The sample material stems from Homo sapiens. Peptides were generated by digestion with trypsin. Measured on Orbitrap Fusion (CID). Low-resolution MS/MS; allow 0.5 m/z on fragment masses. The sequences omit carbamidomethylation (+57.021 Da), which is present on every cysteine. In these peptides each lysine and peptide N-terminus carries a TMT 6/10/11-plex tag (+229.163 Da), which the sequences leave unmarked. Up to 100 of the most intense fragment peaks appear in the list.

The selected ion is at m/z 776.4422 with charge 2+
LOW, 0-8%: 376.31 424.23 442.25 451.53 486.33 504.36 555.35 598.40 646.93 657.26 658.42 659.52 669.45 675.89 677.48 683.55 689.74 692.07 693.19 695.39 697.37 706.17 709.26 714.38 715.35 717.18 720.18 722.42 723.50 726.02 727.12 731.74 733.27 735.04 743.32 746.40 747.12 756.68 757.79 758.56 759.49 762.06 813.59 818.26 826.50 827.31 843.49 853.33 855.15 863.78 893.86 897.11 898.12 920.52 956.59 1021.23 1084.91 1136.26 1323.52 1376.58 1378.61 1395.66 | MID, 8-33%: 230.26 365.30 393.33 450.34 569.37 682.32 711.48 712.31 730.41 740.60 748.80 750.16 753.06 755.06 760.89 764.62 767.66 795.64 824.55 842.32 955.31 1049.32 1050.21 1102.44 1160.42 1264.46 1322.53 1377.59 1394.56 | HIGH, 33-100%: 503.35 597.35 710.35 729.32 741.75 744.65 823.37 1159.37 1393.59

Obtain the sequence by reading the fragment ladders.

From precursor m/z 776.4422 and charge 2+, the neutral mass comes to 1550.870 Da.

The y-ion series, read from the C-terminus, with a start of 19.018 (water plus a proton):
y 503.35: +484.33 = a gap, not read here
y 729.32: +225.97 = a gap consistent with E + P, or L/I + L/I
y 842.32: +113.00 = L/I
y 955.31: +112.99 = L/I
y 1102.44: +147.13 = F
y 1159.37: +56.93 = G
Taking the last y ion from MH+ leaves 392.51 = Y with the terminal +229.16

Stepping through the b ions from the N-terminus, beginning from a proton (1.007):
b1 393.33: +392.32 = Y with the terminal +229.16
b2 450.34: +57.01 = G
b3 597.35: +147.01 = F
b4 710.35: +113.00 = L/I
b5 823.37: +113.02 = L/I
b6 920.52: +97.15 = P
b7 1049.32: +128.80 = E
b9 1264.46: +215.14 = a gap consistent with N + T, or Q + S
b10 1377.59: +113.13 = L/I
Remaining mass between the last b ion and MH+ - H2O: 156.28 = R

From these steps alone: YGFLLPE<gap 215.14>LR. L = Leu or Ile.

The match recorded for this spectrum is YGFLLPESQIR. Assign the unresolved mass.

215.14 = SQ (calculated 215.091)
The peptide's calculated mass is 1550.866 Da.

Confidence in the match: almost certain, 99%
Fragment annotation: 823.37 -> b5, 729.32 -> y6, 710.35 -> b4, 503.35 -> y4, 1159.37 -> y10, 597.35 -> b3, 1049.32 -> b7, 842.32 -> y7, 955.31 -> y8, 824.55 -> b5 iso1, 569.37 -> a3, 393.33 -> b1, 730.41 -> y6 iso1, 450.34 -> b2, 767.66 -> parent-H2O++, 1102.44 -> y9, 682.32 -> a4, 1160.42 -> y10 iso1, 712.31 -> y6-NH3, 711.48 -> b4 iso1, 1377.59 -> b10, 1050.21 -> b7 iso1, 1264.46 -> b9, 365.30 -> a1 or y6++, 843.49 -> y7 iso1, 504.36 -> y4 iso1, 598.40 -> b3 iso1, 1378.61 -> b10 iso1, 920.52 -> b6, 451.53 -> b2 iso1